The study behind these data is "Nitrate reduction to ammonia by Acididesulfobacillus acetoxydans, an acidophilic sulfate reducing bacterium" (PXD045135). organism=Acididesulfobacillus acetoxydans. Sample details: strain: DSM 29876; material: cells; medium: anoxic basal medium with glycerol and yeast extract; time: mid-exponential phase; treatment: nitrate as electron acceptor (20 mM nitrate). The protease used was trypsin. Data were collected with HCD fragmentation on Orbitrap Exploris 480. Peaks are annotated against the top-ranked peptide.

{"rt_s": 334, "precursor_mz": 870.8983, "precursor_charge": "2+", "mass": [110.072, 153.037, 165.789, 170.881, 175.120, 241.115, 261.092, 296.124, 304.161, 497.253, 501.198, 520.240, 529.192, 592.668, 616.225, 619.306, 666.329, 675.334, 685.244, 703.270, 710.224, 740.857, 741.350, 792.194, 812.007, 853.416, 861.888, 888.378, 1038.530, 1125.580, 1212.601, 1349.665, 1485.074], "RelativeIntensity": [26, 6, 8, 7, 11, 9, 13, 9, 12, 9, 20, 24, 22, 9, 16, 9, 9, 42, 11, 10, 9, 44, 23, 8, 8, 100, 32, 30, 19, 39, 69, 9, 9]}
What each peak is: [(853.416, "y7"), (1212.601, "y11"), (740.857, "y13(2+)"), (675.334, "y12(2+)"), (1125.580, "y10"), (861.888, "p-H2O(2+)"), (888.378, "b8"), (110.072, "imm. H"), (520.240, "y4"), (529.192, "b4"), (501.198, "a4"), (1038.530, "y9"), (616.225, "b5"), (261.092, "b2"), (304.161, "y2"), (685.244, "b6-H2O"), (175.120, "y1"), (666.329, "y12-H2O(2+)"), (1349.665, "y12"), (619.306, "y5")]
Matches: {"MEMHSSGKPHVSEER": "very high"}
PTMs: none
Chemical formula: C70H113N23O25S2
Precursor error: +5.8 ppm
Share of listed intensity explained: 82%
Taxon: Acididesulfobacillus acetoxydans
Observed mass: 1739.782 Da
Order taken from the database: M1-E2, G7-K8, P9-H10, S12-E13